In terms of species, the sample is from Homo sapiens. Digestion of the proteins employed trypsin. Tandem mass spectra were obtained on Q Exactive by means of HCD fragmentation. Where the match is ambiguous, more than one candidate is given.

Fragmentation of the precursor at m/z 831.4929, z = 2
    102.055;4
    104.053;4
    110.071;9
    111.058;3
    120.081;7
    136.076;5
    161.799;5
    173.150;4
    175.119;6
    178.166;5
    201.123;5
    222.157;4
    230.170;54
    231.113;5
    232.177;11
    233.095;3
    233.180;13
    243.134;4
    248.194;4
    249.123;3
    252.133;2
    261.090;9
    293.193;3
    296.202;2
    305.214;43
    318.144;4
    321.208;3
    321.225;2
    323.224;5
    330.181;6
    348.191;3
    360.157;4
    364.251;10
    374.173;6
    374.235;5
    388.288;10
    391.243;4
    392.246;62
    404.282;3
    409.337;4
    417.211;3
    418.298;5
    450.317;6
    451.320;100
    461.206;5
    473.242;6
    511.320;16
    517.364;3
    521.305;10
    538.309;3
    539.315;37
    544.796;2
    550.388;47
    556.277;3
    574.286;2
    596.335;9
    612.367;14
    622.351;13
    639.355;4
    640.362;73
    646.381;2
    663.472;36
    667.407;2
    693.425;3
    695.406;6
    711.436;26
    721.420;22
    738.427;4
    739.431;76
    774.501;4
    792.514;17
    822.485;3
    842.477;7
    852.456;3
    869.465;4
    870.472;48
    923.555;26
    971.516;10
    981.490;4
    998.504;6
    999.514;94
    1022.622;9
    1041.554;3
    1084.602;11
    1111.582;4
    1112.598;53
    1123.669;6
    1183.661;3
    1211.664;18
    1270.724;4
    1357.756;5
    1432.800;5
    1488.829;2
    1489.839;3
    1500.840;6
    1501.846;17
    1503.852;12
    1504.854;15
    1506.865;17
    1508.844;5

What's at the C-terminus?
K, lysine.

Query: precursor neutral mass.
1660.971 Da, found by subtracting 1.00728 from the m/z and multiplying the difference by 2.

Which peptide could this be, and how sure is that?
#1 (tmtpro)-SFTVMELVK(tmtpro) 99%

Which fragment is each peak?
451.32  y1
550.39  y2
663.47  y3
792.51  y4
923.56  y5
1022.62  y6
1123.67  y7
392.25  b1
539.32  b2
640.36  b3
739.43  b4
870.47  b5
999.51  b6
1112.60  b7
1211.66  b8
774.50  y4-H2O
521.31  b2-H2O
622.35  b3-H2O
721.42  b4-H2O
852.46  b5-H2O
364.25  a1
511.32  a2
612.37  a3
711.44  a4
842.48  a5
971.52  a6
1084.60  a7
822.49  prec-H2O++
201.12  TV internal
231.11  FT-H2O internal
233.10  ME-CO internal
243.13  EL internal
249.12  FT internal
261.09  ME internal
330.18  FTV-H2O internal
348.19  FTV internal
360.16  VME internal
374.17  MEL internal
461.21  TVME internal
473.24  VMEL internal
102.06  immonium E
104.05  immonium M
120.08  immonium F
305.21  whole tag

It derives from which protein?
Endoribonuclease LACTB2 (LACTB2, Q53H82), residues 235 to 243.